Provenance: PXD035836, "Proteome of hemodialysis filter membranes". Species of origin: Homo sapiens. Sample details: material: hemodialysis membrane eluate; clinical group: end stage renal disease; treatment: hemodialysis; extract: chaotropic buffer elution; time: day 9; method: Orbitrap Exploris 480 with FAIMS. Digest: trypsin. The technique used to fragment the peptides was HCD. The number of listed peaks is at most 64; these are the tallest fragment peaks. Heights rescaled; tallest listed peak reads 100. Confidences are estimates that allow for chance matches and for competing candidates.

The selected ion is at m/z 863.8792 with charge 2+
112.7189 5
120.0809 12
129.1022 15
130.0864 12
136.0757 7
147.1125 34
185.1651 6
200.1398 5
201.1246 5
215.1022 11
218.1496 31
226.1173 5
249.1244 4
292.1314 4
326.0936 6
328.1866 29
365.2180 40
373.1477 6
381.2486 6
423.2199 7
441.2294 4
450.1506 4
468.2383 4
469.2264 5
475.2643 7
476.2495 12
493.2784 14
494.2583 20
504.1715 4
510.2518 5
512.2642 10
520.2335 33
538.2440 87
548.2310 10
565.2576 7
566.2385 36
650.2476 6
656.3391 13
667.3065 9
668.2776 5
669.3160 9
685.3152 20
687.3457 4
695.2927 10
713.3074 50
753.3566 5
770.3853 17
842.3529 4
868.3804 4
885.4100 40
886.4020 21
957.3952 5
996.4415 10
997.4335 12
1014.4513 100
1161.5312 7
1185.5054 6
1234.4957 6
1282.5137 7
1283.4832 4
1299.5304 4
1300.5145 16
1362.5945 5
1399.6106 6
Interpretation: VDLVDFEDNYQFAK and an aluminium ion in place of three protons (+23.958 Da), position not fixed by the fragments (confidence 0.90)
Annotation: {"y8": 1014.45, "a5": 538.24, "b6": 713.31, "y7": 885.41, "y3": 365.22, "b5": 566.24, "y1": 147.11, "y2": 218.15, "b3": 328.19, "a6": 685.32, "y6": 770.39, "y10": 1300.51, "y1-H2O": 129.10, "y4": 493.28, "y5": 656.34, "y8-NH3": 997.43, "y4-NH3": 476.25, "y1-NH3": 130.09, "imm(F)": 120.08, "b2": 215.10, "b6-H2O": 695.29, "b5-H2O": 548.23, "y8-H2O": 996.44, "imm(Y)": 136.08, "y4-H2O": 475.26, "y9": 1161.53, "b10": 1234.50, "y2-H2O": 200.14, "y2-NH3": 201.12, "y6-NH3": 753.36, "y10-NH3": 1283.48, "internal YQ": 292.13, "b7": 842.35, "y7-NH3": 868.38}